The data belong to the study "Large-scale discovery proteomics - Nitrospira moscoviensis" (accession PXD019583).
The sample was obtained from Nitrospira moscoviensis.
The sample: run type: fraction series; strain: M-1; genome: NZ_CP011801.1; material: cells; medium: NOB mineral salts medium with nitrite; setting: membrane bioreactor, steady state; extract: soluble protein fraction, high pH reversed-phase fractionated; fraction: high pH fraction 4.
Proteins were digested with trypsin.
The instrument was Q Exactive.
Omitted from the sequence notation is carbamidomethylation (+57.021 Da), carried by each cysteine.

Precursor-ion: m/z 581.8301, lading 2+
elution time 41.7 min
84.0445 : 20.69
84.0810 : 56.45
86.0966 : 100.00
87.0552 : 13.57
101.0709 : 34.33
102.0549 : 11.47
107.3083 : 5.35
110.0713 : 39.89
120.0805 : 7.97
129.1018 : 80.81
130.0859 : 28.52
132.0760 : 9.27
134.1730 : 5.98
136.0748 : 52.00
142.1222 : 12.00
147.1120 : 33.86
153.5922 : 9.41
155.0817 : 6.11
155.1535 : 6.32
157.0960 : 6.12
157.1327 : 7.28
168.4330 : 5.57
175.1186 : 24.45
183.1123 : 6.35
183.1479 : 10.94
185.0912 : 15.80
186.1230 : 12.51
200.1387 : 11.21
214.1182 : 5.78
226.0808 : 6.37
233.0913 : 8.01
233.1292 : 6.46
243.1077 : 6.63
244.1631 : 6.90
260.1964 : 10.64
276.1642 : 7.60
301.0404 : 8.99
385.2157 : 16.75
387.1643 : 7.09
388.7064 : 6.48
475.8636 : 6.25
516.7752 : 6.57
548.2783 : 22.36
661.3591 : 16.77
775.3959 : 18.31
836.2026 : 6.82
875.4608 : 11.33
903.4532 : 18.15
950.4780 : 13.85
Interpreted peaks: y1 at 147.1120, y2 at 260.1964, b3 at 385.2157, b4 at 548.2783, b5 at 661.3591, b6 at 775.3959, b7 at 903.4532, y1-18 at 129.1018, y1-17 at 130.0859, y7-18 at 875.4608, immonium Q-17 at 84.0445, immonium K-17 at 84.0810, immonium L/I at 86.0966, immonium N at 87.0552, immonium Q at 101.0709, immonium Y at 136.0748
Call: RLDYLNQLK - 0.99
Modified residues: none | Formula: C52H87N15O15 | Error: -4.3 ppm | Intensity explained: 63% | Bonds covered: 6 of 8 | Organism: Nitrospira moscoviensis | Measured neutral mass: 1161.646 Da | Stretches of unproven order: R1-D3